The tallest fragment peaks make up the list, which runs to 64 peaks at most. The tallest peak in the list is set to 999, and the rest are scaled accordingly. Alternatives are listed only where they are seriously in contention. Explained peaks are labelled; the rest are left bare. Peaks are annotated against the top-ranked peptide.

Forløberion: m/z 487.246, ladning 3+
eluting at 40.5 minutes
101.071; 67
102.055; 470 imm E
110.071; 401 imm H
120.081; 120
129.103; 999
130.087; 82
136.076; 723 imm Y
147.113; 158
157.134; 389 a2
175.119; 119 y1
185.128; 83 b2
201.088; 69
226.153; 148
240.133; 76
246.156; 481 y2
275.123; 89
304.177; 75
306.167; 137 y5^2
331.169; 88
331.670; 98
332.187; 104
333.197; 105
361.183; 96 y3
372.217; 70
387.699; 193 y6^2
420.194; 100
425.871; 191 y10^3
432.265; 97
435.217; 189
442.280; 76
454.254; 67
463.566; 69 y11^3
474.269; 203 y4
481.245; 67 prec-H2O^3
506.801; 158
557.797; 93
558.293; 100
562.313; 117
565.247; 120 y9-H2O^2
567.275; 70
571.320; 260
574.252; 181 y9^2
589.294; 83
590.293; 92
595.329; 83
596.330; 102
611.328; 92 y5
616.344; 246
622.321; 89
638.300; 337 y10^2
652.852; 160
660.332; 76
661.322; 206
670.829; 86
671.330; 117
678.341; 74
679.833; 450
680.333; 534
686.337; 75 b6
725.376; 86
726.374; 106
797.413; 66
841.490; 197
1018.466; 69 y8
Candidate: ALKEEDYHLDAR
Certainty: 0.99
Chemical formula: C63H98N18O22 | Matched intensity: 41% | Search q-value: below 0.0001 | Measured neutral mass: 1458.716 Da

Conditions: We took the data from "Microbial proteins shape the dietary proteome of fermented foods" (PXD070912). The protease used was trypsin. Recorded with HCD fragmentation (instrument: Orbitrap Exploris 480).